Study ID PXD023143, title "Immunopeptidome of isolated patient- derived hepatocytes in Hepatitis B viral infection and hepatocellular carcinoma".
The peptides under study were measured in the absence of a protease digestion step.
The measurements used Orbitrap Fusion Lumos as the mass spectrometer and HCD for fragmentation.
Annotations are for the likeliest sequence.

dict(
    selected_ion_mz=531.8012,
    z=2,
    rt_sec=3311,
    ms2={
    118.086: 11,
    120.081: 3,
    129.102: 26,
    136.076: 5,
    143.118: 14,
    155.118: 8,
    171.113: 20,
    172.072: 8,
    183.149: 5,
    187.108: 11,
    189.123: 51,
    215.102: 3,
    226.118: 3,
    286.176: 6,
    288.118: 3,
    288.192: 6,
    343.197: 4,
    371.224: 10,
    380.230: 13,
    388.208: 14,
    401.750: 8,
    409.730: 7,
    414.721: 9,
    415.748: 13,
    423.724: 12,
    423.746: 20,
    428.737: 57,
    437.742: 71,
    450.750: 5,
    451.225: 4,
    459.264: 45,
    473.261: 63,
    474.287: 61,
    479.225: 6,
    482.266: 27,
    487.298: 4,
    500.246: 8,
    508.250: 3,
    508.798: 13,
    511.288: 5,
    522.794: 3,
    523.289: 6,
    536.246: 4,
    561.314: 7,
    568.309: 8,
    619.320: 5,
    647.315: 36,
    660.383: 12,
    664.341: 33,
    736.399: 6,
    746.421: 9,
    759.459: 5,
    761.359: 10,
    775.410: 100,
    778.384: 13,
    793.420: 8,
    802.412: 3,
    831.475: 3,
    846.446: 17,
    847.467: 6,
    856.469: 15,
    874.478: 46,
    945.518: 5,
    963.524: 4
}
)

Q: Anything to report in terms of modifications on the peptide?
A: No reportable modification.

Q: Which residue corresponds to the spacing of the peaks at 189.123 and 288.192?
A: Difference 99.069, in line with valine (V) (residue mass 99.068).

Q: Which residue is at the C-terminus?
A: Valine, symbol V.

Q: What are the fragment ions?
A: 118.086 y1 +V, 189.123 y2 +A, 288.192 y3 +V, 474.287 y8^2+, 215.102 b2 +DV, 500.246 b4 +RE, 647.315 b5 +F, 775.410 b6 +K, 388.208 b6^2+, 874.478 b7 +V, 437.742 b7^2+, 945.518 b8 +A, 473.261 b8^2+, 171.113 y2-H2O, 831.475 y7-NH3, 415.748 y7-H2O^2+, 856.469 b7-H2O, 428.737 b7-H2O^2+, 187.108 a2, 619.320 a5, 522.794 precursor-H2O^2+, 523.289 precursor-NH3^2+, 561.314 internal-REFK, 120.081 immonium F

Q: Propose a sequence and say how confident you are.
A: {"DVREFKVAV": "99%"}

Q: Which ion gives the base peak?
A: The peak at m/z 775.410 is the ion b6, which here means the first 6 residues (DVREFK), charge 1+.

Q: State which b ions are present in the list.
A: b2, b4, b5, b6, b7 and b8.

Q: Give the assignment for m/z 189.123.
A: The ion observed at m/z 189.123 is y2. It represents the last 2 residues (AV), charge 1+.